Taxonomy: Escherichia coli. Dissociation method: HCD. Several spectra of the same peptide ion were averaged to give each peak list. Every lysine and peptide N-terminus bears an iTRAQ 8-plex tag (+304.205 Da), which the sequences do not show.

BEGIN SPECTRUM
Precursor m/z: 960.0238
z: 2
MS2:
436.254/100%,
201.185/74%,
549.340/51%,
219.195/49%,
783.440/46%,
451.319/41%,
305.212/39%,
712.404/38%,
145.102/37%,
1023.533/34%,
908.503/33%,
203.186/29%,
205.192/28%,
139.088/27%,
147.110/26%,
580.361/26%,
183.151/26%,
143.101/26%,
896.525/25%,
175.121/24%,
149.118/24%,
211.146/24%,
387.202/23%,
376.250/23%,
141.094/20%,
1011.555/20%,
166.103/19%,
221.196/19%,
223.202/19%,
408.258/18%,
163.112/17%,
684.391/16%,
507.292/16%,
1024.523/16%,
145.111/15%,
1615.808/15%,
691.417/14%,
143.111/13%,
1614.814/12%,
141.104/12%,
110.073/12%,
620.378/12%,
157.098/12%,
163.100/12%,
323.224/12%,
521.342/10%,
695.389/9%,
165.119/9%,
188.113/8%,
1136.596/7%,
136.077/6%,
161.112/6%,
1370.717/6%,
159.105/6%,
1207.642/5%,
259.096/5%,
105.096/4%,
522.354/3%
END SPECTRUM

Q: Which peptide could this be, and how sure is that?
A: MLYAIN(+0.98)GGVDEK (firm)

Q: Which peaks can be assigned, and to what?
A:
  136.077 Imm-Y
  305.212 intact tag
  408.258 a1
  436.254 b1
  451.319 y1
  521.342 a2
  522.354 a2+i
  549.340 b2
  580.361 y2
  695.389 y3
  712.404 b3
  783.440 b4
  896.525 b5
  908.503 y6
  1011.555 b6
  1023.533 y7
  1024.523 y7+i
  1207.642 y9
  1370.717 y10